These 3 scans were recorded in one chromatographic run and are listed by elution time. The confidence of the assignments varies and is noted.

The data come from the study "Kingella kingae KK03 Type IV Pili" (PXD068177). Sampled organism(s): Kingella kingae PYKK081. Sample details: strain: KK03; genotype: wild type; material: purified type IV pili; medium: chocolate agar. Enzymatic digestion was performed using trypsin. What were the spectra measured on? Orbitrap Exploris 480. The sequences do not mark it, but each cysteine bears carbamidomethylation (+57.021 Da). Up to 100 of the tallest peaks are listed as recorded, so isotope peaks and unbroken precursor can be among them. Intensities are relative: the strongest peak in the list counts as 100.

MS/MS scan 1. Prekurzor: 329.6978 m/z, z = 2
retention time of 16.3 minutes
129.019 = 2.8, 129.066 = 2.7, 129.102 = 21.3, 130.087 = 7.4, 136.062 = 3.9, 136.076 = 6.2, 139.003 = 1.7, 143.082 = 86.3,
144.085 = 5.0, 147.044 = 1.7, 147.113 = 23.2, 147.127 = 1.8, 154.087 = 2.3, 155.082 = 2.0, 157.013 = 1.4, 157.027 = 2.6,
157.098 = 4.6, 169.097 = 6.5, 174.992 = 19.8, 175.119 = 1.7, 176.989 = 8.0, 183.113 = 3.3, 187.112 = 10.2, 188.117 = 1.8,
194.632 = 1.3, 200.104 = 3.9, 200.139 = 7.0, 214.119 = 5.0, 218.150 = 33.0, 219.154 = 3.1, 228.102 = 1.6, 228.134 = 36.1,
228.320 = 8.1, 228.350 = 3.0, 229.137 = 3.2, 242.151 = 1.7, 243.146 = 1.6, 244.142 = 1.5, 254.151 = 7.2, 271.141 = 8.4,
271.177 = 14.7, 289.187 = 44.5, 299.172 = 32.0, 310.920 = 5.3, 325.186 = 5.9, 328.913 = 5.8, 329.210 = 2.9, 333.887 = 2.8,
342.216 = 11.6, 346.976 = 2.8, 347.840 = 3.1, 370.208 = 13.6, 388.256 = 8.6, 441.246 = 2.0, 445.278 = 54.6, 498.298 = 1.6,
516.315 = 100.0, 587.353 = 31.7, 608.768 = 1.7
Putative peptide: none found
Measured neutral mass: 657.381 Da

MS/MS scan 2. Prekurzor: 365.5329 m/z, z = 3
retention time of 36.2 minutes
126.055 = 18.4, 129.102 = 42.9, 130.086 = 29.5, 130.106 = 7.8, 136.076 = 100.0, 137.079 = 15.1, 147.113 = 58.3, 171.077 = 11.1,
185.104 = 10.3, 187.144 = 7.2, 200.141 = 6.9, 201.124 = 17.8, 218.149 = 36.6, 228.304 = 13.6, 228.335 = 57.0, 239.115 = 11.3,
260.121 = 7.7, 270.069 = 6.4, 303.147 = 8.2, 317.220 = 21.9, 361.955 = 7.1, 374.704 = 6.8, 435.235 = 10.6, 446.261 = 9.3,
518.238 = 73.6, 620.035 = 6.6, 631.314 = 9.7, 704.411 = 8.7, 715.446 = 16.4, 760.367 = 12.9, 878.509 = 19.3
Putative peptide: ESYRLEVAK
Chance of being right: 0.99
Calculated monoisotopic mass: 1093.5768 Da | From protein: Peptidyl-prolyl cis-trans isomerase SurA (NCTC10529_00212, A0AAX2J157) | Measured neutral mass: 1093.577 Da
Peak annotations: 129.10 y1-H2O, 130.09 y1-NH3, 130.11 y1-H2O+i, 136.08 Imm-Y, 137.08 Imm-Y+i, 147.11 y1, 200.14 y2-H2O, 201.12 y2-NH3, 218.15 y2, 317.22 y3, 446.26 y4, 518.24 b4-H2O, 631.31 b5-H2O, 715.45 y6, 760.37 b6-H2O, 878.51 y7

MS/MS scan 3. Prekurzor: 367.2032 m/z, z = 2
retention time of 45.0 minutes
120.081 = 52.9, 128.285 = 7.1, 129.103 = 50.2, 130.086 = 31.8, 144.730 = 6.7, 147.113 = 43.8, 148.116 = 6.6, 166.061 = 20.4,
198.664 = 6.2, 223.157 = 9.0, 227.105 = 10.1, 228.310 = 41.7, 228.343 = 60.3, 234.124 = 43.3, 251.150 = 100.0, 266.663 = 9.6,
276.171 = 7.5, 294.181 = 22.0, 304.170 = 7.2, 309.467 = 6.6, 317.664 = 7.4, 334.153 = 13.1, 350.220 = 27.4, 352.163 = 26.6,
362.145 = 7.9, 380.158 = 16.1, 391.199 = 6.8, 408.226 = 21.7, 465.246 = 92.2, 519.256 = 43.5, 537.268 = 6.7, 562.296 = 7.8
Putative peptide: unidentified
Measured neutral mass: 732.392 Da
Some peaks fit a peptide that may have been co-isolated: LHVDPENFK (3+), giving 147.11 y1, 251.15 b2, 294.18 y2, 350.22 b3, 408.23 y3, 465.25 b4, 537.27 y4, 562.30 b5